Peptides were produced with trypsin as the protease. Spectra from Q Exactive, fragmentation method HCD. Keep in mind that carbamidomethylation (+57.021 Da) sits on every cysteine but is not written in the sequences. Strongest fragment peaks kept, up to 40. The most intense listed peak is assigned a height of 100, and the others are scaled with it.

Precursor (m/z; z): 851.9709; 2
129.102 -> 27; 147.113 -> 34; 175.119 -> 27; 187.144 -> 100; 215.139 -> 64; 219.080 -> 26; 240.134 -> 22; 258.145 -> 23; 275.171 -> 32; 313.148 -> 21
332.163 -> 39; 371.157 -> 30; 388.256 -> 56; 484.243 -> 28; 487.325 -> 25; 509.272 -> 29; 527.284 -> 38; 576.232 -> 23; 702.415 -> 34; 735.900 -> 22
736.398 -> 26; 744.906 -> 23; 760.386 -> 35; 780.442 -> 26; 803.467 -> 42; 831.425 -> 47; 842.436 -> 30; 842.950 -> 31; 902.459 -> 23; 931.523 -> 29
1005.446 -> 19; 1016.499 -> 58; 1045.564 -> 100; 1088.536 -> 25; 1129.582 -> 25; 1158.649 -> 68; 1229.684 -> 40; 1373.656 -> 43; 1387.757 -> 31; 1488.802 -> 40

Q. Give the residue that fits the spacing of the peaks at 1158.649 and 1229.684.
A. Delta = 71.035; match: alanine (A) (residue mass 71.037).

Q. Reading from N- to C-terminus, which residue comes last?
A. Lysine (K).

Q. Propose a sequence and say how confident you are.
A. TITGTALNQTSQVLQK
Estimated probability: 99%

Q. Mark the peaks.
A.
129.10 → y1-18
147.11 → y1
187.14 → a2
215.14 → b2
258.15 → y2-17
275.17 → y2
388.26 → y3
487.33 → y4
527.28 → b6-18
702.42 → y6
735.90 → y14-18^2
736.40 → y14-17^2
744.91 → y14^2
803.47 → y7
931.52 → y8
1045.56 → y9
1158.65 → y10
1229.68 → y11
1387.76 → y13
1488.80 → y14
Likely co-fragmented peptide: M(+15.99)AIDEINAAGGVEVDGK [z=2] - b2 219.08, b3 332.16, b5 576.23, y8 760.39, y9 831.43, y10 902.46, y11 1016.50, y12 1129.58, y14 1373.66